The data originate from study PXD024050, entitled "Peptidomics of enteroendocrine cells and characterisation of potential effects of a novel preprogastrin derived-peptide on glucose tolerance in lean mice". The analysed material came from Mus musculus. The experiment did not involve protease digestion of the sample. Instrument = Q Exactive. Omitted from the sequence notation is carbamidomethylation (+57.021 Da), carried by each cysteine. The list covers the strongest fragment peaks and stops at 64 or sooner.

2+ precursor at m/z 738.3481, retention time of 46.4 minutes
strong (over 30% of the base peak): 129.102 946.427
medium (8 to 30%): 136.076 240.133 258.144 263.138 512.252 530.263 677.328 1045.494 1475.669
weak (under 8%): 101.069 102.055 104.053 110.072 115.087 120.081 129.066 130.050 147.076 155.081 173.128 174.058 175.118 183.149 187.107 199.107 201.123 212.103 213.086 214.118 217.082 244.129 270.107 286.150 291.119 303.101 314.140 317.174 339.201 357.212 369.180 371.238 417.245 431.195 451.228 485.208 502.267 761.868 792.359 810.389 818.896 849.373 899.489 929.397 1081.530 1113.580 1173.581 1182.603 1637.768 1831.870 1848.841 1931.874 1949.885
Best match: (ac)-MEKVPGDMEIER
Reliability: 0.99
Precursor error: +1.4 ppm | Matched intensity: 57% | Cleavages seen: 9 of 11 | From protein: Cytoglobin (Cygb, Q9CX80) | Position in protein: 1-12 | Organism: Mus musculus | Measured neutral mass: 1474.682 Da
Matched peaks:
175.118,y(1)
417.245,y(3)
677.328,y(5)
792.359,y(6)
849.373,y(7)
946.427,y(8)
1045.494,y(9)
1173.581,y(10)
174.058,b(1)
303.101,b(2)
431.195,b(3)
530.263,b(4)
286.150,y(2)-18
929.397,y(8)-17
512.252,b(4)-18
502.267,a(4)
155.081,internal PG
240.133,internal EK-18
258.144,internal EK
270.107,internal PGD
339.201,internal EKV-18
357.212,internal EKV
102.055,imm. E
104.053,imm. M